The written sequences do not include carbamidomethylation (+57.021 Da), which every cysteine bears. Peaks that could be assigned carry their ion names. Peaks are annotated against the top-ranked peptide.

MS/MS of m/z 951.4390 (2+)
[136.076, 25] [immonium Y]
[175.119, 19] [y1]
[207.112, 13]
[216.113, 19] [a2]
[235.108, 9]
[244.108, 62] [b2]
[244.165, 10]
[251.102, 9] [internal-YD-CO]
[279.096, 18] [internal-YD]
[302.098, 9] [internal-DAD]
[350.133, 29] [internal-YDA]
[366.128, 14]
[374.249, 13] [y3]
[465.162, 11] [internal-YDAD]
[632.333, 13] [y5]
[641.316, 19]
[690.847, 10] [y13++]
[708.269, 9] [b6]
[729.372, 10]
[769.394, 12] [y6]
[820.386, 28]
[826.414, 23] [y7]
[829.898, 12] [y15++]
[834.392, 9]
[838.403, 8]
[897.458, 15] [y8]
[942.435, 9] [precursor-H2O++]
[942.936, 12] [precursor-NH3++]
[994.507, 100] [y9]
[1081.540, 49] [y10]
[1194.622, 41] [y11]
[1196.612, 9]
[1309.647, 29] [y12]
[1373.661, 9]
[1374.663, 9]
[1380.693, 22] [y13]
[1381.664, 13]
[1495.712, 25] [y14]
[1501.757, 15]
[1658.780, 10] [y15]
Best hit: GWYDADLSPAGHEEAKR
ID confidence: very strong
Modifications: none; Theoretical neutral mass: 1900.8704 Da; Explained intensity: 78%; Bonds covered: 13 of 16; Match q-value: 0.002; Protein: Phosphoglycerate mutase 1 (PGAM1, P18669); Location: 24-40; Observed mass: 1900.863 Da; Cleavage: one end was not made by the enzyme; Order not shown by the fragments: G1-W2, A15-K16

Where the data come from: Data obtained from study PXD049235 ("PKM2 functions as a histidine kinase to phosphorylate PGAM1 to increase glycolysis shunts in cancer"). In terms of species, the sample is from Homo sapiens. Conditions of this sample: strain: A549; material: cells; extract: PGAM1 immunoprecipitate, in-gel digest. Proteolysis: trypsin. The mass spectrometer used was Q Exactive HF, with HCD as the fragmentation method.